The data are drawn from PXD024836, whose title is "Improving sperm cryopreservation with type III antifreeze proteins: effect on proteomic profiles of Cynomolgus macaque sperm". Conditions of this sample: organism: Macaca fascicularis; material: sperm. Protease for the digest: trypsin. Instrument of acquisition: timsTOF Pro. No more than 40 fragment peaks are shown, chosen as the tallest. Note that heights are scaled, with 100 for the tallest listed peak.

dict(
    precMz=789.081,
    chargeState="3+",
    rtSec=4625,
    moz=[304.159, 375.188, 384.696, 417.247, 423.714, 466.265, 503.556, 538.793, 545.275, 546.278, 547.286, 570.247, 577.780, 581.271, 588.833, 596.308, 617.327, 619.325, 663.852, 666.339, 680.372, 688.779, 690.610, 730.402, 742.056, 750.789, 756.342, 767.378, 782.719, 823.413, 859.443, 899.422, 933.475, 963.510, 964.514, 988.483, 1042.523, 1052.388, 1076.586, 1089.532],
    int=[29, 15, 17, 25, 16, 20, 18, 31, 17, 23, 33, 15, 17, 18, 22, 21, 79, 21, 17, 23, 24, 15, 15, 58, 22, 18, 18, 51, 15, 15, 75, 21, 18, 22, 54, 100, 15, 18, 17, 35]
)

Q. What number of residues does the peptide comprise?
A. The peptide is 22 residues long.

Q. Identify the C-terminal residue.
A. Arginine, R.

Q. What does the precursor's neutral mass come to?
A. 2364.221 Da, found by subtracting 1.00728 from the m/z and multiplying the difference by 3.

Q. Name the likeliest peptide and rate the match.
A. SPPIAEATPVIVTTEEIAEIER [99%]

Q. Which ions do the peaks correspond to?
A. 304.159 y2+; 417.247 y3+; 546.278 y4+; 617.327 y5+; 730.402 y6+; 859.443 y7+; 988.483 y8+; 1089.532 y9+; 545.275 y9++; 466.265 b5+; 666.339 b7+; 767.378 b8+; 963.510 b10+; 1076.586 b11+

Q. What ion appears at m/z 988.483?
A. Ion: y8+. m/z: 988.483. Corresponds to the last 8 residues (EEIAEIER), charge 1+.

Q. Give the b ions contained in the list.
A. b5, b7, b8, b10 and b11.